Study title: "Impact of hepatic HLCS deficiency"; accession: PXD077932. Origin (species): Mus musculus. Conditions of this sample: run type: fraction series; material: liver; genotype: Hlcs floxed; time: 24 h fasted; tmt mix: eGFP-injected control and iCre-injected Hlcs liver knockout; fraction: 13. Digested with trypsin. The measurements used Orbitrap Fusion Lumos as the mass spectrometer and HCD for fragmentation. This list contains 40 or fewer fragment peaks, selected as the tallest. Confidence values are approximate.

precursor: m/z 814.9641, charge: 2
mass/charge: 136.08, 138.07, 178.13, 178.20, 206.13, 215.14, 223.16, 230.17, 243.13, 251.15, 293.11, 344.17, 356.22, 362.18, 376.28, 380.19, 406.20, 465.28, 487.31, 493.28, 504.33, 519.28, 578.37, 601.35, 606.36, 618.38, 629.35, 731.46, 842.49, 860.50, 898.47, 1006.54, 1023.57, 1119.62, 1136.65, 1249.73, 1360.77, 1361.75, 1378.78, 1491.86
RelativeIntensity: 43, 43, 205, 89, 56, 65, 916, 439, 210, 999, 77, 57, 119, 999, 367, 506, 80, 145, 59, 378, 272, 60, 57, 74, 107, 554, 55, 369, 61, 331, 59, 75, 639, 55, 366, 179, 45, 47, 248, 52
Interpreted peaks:
m/z 136.08: imm. Y
m/z 215.14: internal LE-CO
m/z 223.16: a2+
m/z 230.17: cleaved tag
m/z 243.13: internal LE
m/z 251.15: b2+
m/z 293.11: internal YE
m/z 356.22: internal LEI
m/z 362.18: b3-H2O+
m/z 376.28: y1+
m/z 380.19: b3+
m/z 406.20: internal IYE
m/z 465.28: a4+
m/z 487.31: y2-NH3+
m/z 493.28: b4+
m/z 504.33: y2+
m/z 519.28: internal EIIY
m/z 578.37: a5+
m/z 601.35: y3-NH3+
m/z 606.36: b5+
m/z 618.38: y3+
m/z 731.46: y4+
m/z 842.49: y5-H2O+
m/z 860.50: y5+
m/z 898.47: b7+
m/z 1006.54: y6-NH3+
m/z 1023.57: y6+
m/z 1119.62: y7-NH3+
m/z 1136.65: y7+
m/z 1249.73: y8+
m/z 1360.77: y9-H2O+
m/z 1361.75: y9-NH3+
m/z 1378.78: y9+
m/z 1491.86: y10+
Best match: HLEIIYEINQK(tmt)
Estimated confidence: high
Calculated monoisotopic mass: 1627.9136 Da
Precursor error: -0.0 ppm
Matched intensity: 95%
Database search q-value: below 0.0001